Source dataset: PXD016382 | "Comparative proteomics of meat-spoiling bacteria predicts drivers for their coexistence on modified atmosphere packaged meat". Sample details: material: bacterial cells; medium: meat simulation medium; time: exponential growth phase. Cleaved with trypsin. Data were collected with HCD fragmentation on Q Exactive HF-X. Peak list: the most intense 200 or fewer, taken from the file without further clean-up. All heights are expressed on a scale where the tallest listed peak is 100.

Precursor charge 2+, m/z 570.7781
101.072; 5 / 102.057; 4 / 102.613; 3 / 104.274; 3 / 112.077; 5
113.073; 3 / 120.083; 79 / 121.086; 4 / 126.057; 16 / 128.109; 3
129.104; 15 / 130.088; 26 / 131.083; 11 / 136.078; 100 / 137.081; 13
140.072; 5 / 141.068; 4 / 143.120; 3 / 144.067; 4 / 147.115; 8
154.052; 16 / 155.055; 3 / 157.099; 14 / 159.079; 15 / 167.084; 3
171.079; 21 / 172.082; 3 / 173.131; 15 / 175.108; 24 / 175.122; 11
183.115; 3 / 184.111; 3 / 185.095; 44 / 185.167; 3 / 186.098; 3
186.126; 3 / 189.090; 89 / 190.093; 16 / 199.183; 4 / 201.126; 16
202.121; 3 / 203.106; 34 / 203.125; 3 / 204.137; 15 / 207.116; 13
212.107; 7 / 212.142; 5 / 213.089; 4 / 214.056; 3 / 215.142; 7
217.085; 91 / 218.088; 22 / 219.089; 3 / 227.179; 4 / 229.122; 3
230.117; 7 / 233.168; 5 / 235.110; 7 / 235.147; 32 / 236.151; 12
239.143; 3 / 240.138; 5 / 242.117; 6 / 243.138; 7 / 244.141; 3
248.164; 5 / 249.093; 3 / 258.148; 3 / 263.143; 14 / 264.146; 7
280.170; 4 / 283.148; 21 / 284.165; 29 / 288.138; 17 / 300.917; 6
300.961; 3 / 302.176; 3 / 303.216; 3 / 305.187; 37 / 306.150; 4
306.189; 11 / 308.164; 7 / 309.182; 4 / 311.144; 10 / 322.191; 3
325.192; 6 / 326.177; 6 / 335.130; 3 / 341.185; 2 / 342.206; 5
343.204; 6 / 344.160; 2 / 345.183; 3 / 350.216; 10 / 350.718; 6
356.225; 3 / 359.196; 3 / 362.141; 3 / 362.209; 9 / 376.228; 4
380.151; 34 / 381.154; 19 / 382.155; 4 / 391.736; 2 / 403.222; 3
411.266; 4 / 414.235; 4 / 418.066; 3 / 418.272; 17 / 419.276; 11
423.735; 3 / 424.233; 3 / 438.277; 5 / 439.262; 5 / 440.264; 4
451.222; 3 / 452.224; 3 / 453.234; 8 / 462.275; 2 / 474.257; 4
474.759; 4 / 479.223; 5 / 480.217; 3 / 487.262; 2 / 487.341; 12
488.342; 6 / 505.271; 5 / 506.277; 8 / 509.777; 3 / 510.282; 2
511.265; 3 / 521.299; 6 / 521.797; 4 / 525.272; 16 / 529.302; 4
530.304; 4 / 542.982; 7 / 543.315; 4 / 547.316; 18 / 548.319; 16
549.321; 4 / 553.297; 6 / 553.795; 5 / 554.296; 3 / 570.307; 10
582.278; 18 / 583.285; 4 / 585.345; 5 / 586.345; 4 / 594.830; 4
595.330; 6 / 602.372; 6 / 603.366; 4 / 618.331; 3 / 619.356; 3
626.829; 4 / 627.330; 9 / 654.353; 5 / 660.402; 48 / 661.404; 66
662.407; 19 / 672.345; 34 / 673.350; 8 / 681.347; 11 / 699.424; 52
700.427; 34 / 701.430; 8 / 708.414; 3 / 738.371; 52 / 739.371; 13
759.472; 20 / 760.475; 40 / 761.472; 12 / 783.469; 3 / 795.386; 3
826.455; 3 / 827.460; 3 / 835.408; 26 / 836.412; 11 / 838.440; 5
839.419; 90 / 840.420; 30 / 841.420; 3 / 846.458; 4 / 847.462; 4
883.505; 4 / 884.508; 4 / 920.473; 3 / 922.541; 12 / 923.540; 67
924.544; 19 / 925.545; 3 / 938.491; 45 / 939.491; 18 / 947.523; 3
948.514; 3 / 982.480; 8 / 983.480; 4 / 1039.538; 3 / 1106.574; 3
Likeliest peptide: ASFYFYNTK (confident, 99%)
Mass error: +11.3 ppm
Share of listed intensity explained: 18%
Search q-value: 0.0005
Observed mass: 1139.542 Da
Explained peaks: Y immonium = 136.078; F immonium = 120.083; y5+ = 672.345; y6+ = 835.408; y1-NH3+ = 130.088; b3-H2O+ = 288.138; y4+ = 525.272; b2+ = 159.079; y1-H2O+ = 129.104; y4++ = 263.143; Y immonium iso1 = 137.081; y6+ iso1 = 836.412; a2+ = 131.083; y3+ = 362.209; y5+ iso1 = 673.350; y7+ = 982.480; y1+ = 147.115; y2+ = 248.164; b3+ = 306.150; y7+ iso1 = 983.480; F immonium iso1 = 121.086; b2-H2O+ = 141.068; y3-NH3+ = 345.183
Looks chimeric with: SEYVLEITGK/2 at m/z 569.81, with y2+ = 204.137; b2+ = 217.085; y3+ = 305.187; b3+ = 380.151; y4+ = 418.272; b4+ = 479.223; y5+ = 547.316; y6+ = 660.402; y7+ = 759.472; y8+ = 922.541